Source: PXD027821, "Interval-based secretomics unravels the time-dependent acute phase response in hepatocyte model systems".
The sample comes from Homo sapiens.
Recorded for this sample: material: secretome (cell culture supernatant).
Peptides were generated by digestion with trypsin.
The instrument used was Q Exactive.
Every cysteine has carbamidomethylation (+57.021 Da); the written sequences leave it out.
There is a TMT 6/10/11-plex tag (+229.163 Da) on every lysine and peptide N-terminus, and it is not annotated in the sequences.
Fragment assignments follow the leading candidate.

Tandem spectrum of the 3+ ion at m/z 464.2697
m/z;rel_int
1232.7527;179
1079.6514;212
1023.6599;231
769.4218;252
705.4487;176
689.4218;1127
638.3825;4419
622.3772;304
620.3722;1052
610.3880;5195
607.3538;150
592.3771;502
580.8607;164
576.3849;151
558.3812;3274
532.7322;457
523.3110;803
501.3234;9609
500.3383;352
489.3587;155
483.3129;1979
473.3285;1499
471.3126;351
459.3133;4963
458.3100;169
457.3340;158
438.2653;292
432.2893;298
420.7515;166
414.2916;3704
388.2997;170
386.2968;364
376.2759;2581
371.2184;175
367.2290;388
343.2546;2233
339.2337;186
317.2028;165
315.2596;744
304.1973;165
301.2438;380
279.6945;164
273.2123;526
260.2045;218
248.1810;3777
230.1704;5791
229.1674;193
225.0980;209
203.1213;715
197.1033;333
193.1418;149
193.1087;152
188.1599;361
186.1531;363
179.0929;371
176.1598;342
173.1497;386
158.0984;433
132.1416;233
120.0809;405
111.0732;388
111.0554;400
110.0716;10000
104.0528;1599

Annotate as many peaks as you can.
- 104.0528: imm. M
- 110.0716: imm. H
- 111.0732: imm. H isotope
- 197.1033: int(SH-CO)
- 225.0980: int(SH)
- 230.1704: whole tag
- 315.2596: a1
- 343.2546: b1
- 376.2759: y1
- 386.2968: a2
- 414.2916: b2
- 459.3133: y2-CH4SO
- 473.3285: a3
- 483.3129: b3-H2O
- 501.3234: b3
- 523.3110: y2
- 558.3812: y3-CH4SO
- 610.3880: a4
- 620.3722: b4-H2O
- 622.3772: y3
- 638.3825: b4
- 689.4218: y4-CH4SO
- 769.4218: b5

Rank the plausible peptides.
* LASHMVM[+15.9949]K 0.99